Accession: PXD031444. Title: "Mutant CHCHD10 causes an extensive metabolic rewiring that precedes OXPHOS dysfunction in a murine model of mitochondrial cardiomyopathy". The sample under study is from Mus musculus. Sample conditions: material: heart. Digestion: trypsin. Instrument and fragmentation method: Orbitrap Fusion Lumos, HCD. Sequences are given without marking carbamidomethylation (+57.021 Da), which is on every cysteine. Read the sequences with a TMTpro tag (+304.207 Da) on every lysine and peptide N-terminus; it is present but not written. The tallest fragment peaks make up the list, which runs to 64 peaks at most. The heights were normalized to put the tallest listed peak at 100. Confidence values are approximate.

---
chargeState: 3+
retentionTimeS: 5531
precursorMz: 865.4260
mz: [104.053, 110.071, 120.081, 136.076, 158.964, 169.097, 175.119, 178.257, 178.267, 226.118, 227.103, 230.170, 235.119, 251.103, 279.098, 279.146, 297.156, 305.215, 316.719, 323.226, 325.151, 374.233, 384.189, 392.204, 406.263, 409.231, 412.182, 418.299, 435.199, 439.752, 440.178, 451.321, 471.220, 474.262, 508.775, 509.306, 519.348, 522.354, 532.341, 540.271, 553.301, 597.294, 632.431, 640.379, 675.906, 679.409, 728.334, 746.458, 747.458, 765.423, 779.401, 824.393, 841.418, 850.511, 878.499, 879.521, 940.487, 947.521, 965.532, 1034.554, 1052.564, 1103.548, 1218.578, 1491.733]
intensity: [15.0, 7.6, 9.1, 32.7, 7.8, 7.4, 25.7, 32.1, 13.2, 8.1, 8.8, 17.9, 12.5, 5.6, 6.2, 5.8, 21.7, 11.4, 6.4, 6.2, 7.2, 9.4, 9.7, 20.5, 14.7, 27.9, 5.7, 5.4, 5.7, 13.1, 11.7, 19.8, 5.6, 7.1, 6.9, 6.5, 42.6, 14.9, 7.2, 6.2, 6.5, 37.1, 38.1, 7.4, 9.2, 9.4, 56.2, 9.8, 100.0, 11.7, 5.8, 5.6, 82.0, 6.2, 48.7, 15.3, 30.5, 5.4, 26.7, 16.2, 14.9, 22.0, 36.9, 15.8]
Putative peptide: TIIDMSSAN[Ammonia-loss]GVDYVIMGMPHR
ID confidence: 0.35
Not ruled out: another sequence or form (prob. 0.65)
Measured neutral mass: 2593.256 Da
Peak annotations: 175.12 is y1, 409.23 is y3, 540.27 is y4, 597.29 is y5, 728.33 is y6, 841.42 is y7, 940.49 is y8, 1103.55 is y9, 1218.58 is y10, 406.26 is b1, 519.35 is b2, 632.43 is b3, 747.46 is b4, 878.50 is b5, 965.53 is b6, 1052.56 is b7, 1491.73 is b12, 392.20 is y3-NH3, 824.39 is y7-NH3, 947.52 is b6-H2O, 1034.55 is b7-H2O, 235.12 is PH internal, 251.10 is DY-CO internal, 279.10 is DY internal, 325.15 is AN[Ammonia-loss]GV internal, 104.05 is immonium M, 110.07 is immonium H, 136.08 is immonium Y, 305.22 is whole tag